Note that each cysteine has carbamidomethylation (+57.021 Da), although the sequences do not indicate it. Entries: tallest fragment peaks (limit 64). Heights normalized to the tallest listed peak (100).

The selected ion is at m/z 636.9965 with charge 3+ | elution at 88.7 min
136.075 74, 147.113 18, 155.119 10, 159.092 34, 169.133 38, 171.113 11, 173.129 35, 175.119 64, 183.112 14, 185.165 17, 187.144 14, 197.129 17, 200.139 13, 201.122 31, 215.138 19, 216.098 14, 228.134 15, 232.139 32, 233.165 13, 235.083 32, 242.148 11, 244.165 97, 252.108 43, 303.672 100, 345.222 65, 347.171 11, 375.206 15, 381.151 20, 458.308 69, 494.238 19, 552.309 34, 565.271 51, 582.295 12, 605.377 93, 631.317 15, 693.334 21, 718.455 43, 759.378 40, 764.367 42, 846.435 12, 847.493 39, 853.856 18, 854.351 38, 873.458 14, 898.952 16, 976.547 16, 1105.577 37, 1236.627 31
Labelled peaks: {"175.119": "y1 +R", "345.222": "y3 +GL", "458.308": "y4 +L", "605.377": "y5 +F", "718.455": "y6 +L", "847.493": "y7 +E", "976.547": "y8 +E", "1105.577": "y9 +E", "1236.627": "y10 +M", "201.122": "b2 +LS", "183.112": "b2-H2O", "173.129": "a2", "631.317": "p-NH3^3"}
Suggested sequence: LSQSEKMEEELFLGLR
Posterior probability: 0.99
Modified residues: none; Formula: C83H137N21O28S; Calculated monoisotopic mass: 1907.9663 Da; Mass error: +0.7 ppm; Share of listed intensity explained: 36%; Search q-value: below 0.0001; From protein: Heme chaperone HemW (IGS65_001555, A0AAX1K3C8); Protein positions: 301-316; Species: Streptococcus mutans; Observed mass: 1907.968 Da; Order not shown by the fragments: L1-S2, Q3-K6, G14-L15

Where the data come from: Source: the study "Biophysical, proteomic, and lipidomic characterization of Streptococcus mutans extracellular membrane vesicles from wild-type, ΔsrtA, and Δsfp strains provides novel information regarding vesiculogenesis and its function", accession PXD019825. The biological material was derived from Streptococcus mutans serotype C. Conditions of this sample: material: cytoplasmic membrane; medium: Terleckyj defined medium; genotype: wild type. Peptides were generated by digestion with trypsin. Spectrometer: Q Exactive HF.